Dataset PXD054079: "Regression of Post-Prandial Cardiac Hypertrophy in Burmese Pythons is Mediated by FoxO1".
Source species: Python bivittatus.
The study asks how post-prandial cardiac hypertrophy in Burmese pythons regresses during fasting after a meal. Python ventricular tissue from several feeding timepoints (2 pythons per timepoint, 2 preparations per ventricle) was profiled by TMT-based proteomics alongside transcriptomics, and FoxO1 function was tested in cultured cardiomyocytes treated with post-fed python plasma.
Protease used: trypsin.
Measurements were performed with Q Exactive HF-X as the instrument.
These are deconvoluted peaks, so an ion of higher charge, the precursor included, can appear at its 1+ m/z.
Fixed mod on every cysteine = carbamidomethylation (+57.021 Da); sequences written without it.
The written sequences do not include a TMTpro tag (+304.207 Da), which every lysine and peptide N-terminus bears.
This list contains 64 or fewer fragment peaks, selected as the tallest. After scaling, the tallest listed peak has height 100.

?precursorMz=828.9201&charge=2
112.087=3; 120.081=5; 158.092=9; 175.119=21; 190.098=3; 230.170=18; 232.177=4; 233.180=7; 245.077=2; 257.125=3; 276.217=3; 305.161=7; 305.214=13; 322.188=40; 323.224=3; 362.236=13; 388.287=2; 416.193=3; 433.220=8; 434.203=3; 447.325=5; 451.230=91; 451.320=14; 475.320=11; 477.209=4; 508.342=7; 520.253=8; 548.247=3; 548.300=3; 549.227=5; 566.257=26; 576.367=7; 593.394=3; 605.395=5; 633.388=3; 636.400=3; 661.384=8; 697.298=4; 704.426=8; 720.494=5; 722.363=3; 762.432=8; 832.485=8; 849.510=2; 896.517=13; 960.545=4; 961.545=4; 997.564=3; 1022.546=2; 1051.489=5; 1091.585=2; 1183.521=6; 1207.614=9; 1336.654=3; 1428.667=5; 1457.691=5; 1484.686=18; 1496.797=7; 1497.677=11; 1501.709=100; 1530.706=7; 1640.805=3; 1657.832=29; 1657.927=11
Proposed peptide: GITQQQMN[+0.9840]EFR (very strong, 99%)
Chemical formula: C64[13C]7H114N18[15N]2O23S; Precursor error: -0.3 ppm; Intensity explained: 46%; Stretches of unproven order: none
Assignments: {"y1": 175.12, "y2": 322.19, "y3": 451.23, "y4": 566.26, "y5": 697.30, "y7^2": 477.21, "b1": 362.24, "b2": 475.32, "b3": 576.37, "b4": 704.43, "b5": 832.49, "b6": 960.55, "b7": 1091.59, "y1-NH3": 158.09, "y2-NH3": 305.16, "y3-H2O": 433.22, "y3-NH3": 434.20, "y4-H2O": 548.25, "y4-NH3": 549.23, "a2": 447.33, "N[+0.9840]E internal": 245.08, "QQ internal": 257.13, "R-NH3 immonium": 112.09, "F immonium": 120.08, "intact tag": 305.21}